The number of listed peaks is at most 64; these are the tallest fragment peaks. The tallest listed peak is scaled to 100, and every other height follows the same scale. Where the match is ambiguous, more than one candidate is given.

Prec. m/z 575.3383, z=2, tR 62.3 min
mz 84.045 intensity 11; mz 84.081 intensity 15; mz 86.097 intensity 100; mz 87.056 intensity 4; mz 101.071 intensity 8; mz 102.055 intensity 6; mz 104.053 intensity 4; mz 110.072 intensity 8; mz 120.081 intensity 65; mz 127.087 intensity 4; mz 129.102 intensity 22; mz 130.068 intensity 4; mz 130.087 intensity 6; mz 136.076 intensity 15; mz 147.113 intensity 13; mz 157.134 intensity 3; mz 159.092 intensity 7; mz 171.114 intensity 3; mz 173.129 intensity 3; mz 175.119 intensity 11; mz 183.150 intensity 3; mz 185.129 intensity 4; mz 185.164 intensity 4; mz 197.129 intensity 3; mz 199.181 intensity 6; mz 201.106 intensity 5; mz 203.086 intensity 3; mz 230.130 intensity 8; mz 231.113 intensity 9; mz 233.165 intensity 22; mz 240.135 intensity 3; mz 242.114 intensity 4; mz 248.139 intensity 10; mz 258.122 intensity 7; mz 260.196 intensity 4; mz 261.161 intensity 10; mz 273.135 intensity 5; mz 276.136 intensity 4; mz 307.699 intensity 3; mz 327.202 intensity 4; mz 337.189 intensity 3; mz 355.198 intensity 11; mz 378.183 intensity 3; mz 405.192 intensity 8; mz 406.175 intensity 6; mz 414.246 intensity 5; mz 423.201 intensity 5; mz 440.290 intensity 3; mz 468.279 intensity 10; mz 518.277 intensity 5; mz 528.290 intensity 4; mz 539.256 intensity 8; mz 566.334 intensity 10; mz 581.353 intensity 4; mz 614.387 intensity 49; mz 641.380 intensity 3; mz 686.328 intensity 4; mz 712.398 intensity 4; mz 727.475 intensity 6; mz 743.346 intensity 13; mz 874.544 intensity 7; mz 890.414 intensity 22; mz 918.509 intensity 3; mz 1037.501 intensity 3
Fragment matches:
y_1 +K: 147.113
y_2 +I: 260.196
y_6: 614.387
y_6^2: 307.699
y_7 +I: 727.475
y_8 +F: 874.544
b_2 +QF: 276.136
b_3 +F: 423.201
y_1-H2O: 129.102
y_1-NH3: 130.087
b_2-H2O: 258.122
b_3-H2O: 405.192
b_3-NH3: 406.175
b_4-H2O: 518.277
a_1: 101.071
a_2: 248.139
precursor-H2O^2: 566.334
int. FI-CO: 233.165
int. PGS: 242.114
int. FI: 261.161
int. IPGS: 355.198
immonium Q-NH3: 84.045
immonium K-NH3: 84.081
immonium L/I: 86.097
immonium F: 120.081
Best hit: QFFIPGSLIK
Match probability: 0.99
Monoisotopic mass: 1148.6594 Da
Share of listed intensity explained: 65%
Bonds covered: 5 of 9
Residues whose order the peaks leave open: Q1-F2, P5-L8

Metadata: Material from Maribacter sp. MAR_2009_72 was analysed. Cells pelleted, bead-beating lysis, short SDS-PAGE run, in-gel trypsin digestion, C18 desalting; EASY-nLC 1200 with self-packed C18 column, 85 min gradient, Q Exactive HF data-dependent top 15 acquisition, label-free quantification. Experimental condition: strain: MAR_2009_72 (DSM 29384); material: cells; medium: HaHa_100V with 0.3 g/L casamino acids; treatment: galactose; dose: 2 g/L; time: harvest at OD600 0.25. Peptides were generated by digestion with trypsin. Tandem mass spectra were obtained on Q Exactive HF by means of HCD fragmentation.